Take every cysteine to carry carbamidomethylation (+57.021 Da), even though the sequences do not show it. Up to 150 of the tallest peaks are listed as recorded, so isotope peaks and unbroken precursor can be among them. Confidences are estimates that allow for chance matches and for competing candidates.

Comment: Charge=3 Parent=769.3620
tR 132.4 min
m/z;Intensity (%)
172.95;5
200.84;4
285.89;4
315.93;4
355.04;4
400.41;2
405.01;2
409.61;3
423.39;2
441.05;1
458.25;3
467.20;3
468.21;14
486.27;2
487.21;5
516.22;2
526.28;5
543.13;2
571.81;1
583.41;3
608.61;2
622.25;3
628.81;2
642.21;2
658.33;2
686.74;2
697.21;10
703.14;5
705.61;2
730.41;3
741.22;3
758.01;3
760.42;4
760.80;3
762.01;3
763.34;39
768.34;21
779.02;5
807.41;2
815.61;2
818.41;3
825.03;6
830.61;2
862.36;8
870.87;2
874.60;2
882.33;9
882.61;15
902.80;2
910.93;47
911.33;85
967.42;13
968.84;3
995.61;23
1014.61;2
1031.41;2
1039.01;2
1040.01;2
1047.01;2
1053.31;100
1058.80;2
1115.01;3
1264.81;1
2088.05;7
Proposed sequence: SIDGLGDEFEVIVDKQGDVDR (prob. 0.99)
PTMs: none
Bond coverage: 9 of 20
Protein: PaaK: putative phenylacetate-CoA ligase (Aerobic) (paaK, K0NFK9)
Position in protein: 362-382
Organism: Desulfobacula toluolica
Explained peaks:
315.93	b3
355.04	b4-H2O
468.21	b5-H2O
487.21	y4-NH3
516.22	y9²⁺
622.25	y11²⁺
658.33	b7
760.42	y13²⁺
763.34	prec-H2O³⁺
825.03	y14²⁺
882.61	y15²⁺
911.33	y16²⁺
967.42	y17²⁺
995.61	y18²⁺
1031.41	y9
1053.31	y19²⁺
2088.05	y19-H2O

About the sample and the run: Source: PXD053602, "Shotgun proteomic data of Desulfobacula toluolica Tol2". The sample derives from Desulfobacula toluolica Tol2. The digest was prepared with trypsin. Instrument: Bruker Daltonics amaZon series. Fragment masses are of low resolution, good to about 0.5 m/z.